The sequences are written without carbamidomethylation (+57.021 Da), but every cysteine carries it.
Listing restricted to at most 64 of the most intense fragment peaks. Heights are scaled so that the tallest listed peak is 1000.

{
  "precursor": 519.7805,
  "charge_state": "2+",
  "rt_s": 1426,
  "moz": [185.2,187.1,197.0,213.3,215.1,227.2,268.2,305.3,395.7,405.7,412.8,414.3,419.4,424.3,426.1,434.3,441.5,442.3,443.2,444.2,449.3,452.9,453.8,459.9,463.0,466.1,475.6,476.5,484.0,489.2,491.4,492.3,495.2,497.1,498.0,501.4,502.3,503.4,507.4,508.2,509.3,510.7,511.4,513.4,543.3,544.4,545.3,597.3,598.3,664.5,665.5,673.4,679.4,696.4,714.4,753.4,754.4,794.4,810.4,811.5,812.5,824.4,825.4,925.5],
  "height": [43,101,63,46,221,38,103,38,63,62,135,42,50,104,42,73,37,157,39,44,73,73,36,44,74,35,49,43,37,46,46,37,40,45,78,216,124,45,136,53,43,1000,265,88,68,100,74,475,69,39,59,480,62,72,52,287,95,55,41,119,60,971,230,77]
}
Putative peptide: LTAGVYESAK, secure
Modifications: none; Elemental formula: C46H75N11O16; Monoisotopic mass: 1037.5393 Da; Cleavages seen: 7 of 9; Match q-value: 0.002; Specificity: one end was not made by the enzyme
Peak annotations: 305.3 (y3) | 434.3 (y4) | 597.3 (y5) | 696.4 (y6) | 753.4 (y7) | 824.4 (y8) | 412.8 (y8^2) | 925.5 (y9) | 215.1 (b2) | 442.3 (b5) | 679.4 (y6-17) | 197.0 (b2-18) | 268.2 (b3-18) | 424.3 (b5-18) | 187.1 (a2) | 414.3 (a5) | 510.7 (precursor-18^2) | 443.2 (b5 iso1) | 598.3 (y5 iso1) | 754.4 (y7 iso1) | 825.4 (y8 iso1)

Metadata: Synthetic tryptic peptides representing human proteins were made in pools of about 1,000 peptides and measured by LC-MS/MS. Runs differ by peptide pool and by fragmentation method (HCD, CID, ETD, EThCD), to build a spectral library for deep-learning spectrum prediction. The sample: run type: standard; material: synthetic tryptic peptide pool. Data were collected with CID fragmentation on Orbitrap Fusion ETD. Low-resolution MS/MS; allow 0.5 m/z on fragment masses. These are synthetic peptides, not a digest.